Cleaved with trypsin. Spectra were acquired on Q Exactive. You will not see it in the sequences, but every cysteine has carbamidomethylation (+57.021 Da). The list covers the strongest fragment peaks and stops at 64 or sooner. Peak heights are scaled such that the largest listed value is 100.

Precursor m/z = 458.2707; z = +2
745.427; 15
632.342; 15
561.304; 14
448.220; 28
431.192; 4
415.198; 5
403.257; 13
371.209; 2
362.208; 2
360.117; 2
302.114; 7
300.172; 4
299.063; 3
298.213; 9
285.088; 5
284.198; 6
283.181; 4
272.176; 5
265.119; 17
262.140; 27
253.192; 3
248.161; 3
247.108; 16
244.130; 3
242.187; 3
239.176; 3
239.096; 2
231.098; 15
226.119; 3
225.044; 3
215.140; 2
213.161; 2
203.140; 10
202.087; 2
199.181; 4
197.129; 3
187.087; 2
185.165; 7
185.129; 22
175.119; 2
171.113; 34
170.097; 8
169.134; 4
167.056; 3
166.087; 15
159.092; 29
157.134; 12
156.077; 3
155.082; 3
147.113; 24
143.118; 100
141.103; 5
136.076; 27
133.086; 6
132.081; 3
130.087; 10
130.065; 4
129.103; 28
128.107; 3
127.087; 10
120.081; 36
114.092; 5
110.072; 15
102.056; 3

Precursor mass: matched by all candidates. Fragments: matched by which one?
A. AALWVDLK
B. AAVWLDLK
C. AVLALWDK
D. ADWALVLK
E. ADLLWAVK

C.

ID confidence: secure, 99%
Fragment ions:
147.113: y1 +K
262.140: y2 +D
448.220: y3 +W
561.304: y4 +L
632.342: y5 +A
745.427: y6 +L
171.113: b2 +AV
284.198: b3 +L
129.103: y1-H2O
130.087: y1-NH3
244.130: y2-H2O
431.192: y3-NH3
143.118: a2
157.134: LA-CO internal
185.129: LA internal
185.165: VL-CO internal
213.161: VL internal
272.176: LW-CO internal
298.213: LAL internal
300.172: LW internal
302.114: WD internal
371.209: ALW internal
415.198: LWD internal
159.092: Imm-W